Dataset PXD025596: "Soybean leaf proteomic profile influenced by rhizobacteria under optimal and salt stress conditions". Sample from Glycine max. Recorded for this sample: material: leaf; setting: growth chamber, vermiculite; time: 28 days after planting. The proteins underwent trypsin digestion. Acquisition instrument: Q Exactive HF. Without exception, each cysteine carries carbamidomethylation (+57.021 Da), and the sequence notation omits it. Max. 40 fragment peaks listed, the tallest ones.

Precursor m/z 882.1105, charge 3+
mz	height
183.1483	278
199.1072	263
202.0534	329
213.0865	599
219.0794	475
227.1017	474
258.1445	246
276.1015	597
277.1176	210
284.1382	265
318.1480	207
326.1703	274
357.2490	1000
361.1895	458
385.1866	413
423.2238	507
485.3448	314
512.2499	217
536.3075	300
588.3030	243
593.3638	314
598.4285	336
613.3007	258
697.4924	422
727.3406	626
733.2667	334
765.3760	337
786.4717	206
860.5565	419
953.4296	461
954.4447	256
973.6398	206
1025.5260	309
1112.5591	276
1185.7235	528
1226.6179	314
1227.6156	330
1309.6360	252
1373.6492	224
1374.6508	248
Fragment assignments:
357.2490,y3
485.3448,y4
598.4285,y5
697.4924,y6
860.5565,y7
973.6398,y8
1185.7235,y10
593.3638,y10^2
199.1072,b2
385.1866,b3
613.3007,b5
727.3406,b6
953.4296,b8
326.1703,internal-PDL
512.2499,internal-PWID
588.3030,internal-PDLYV
733.2667,internal-PEFEDD
Best match: TPWIDNPEFEDDPDLYVLKPIK, very high, 99%
Mods: none; Elemental formula: C124H182N26O38; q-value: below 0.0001; Stretches of unproven order: T1-P2, I4-D5, P7-E8, F9-D12, P13-D14, P20-K22
Probably co-isolated: AM[Oxidation]GIM[Oxidation]NSFINDIFEK, 2+, precursor 881.41. Ions: b2 219.0794, b3 276.1015, y3 423.2238, y4 536.3075, y6 765.3760, y8 1025.5260, y9 1112.5591